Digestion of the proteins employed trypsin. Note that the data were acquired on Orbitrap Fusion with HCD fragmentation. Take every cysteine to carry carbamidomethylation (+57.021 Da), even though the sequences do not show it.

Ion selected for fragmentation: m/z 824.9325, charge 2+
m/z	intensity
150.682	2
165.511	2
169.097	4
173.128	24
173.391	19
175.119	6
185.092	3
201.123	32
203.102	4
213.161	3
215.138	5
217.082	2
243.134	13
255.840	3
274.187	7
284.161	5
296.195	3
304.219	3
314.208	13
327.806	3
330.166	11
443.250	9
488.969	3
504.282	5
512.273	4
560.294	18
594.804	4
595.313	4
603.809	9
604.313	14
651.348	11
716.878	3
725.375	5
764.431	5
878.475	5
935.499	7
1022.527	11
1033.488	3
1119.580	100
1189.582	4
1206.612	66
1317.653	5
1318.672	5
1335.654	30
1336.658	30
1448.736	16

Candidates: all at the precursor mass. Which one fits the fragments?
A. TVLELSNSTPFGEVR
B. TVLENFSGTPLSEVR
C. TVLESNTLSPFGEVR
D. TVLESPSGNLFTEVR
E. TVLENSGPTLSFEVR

Selected: D, TVLESPSGNLFTEVR.

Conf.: secure
Fragment matches: 173.128 [a2]; 175.119 [y1]; 185.092 [internal SP]; 201.123 [b2]; 213.161 [internal VL]; 215.138 [internal LE-CO]; 217.082 [internal ES]; 243.134 [internal LE]; 274.187 [y2]; 296.195 [b3-H2O]; 314.208 [b3]; 330.166 [internal LES]; 443.250 [b4]; 504.282 [y4]; 512.273 [b5-H2O]; 560.294 [y10^2]; 594.804 [y11-H2O^2]; 603.809 [y11^2]; 604.313 [y11^2 iso1]; 651.348 [y5]; 764.431 [y6]; 878.475 [y7]; 935.499 [y8]; 1022.527 [y9]; 1119.580 [y10]; 1189.582 [y11-NH3]; 1206.612 [y11]; 1317.653 [y12-H2O]; 1335.654 [y12]; 1336.658 [y12 iso1]; 1448.736 [y13]